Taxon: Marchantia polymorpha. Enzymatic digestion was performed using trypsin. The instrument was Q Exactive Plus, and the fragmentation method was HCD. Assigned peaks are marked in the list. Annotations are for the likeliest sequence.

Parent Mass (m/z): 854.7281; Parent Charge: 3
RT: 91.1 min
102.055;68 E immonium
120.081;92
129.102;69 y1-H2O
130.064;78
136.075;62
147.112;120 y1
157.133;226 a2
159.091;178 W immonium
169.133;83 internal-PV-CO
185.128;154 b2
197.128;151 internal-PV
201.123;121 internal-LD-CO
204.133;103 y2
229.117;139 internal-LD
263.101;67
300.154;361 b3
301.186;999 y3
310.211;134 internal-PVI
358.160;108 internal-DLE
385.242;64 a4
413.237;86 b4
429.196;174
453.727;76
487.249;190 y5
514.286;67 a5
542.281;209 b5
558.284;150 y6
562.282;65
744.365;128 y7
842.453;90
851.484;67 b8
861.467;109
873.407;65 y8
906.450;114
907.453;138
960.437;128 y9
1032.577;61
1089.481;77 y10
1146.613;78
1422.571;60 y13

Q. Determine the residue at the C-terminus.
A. Lysine (K).

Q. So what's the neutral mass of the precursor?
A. Applying (m/z − 1.00728) × 3 yields 2561.162 Da.

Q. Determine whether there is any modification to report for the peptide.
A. Yes. To report: oxidation on M14.

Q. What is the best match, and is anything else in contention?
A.
1. ALDLEPVIMSAGEM[Oxidation]ESEWAGEPGK - 90%
2. ALDLEPVIM[Oxidation]SAGEMESEWAGEPGK - 10%
These differ only in where the modification sits.

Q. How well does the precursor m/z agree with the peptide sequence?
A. A theoretical m/z of 854.7295 puts the error at -1.6 ppm.

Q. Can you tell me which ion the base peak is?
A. At m/z 301.186 the ion is y3, which denotes the last 3 residues (PGK), charge 1+.

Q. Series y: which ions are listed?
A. y1, y2, y3, y5, y6, y7, y8, y9, y10 and y13.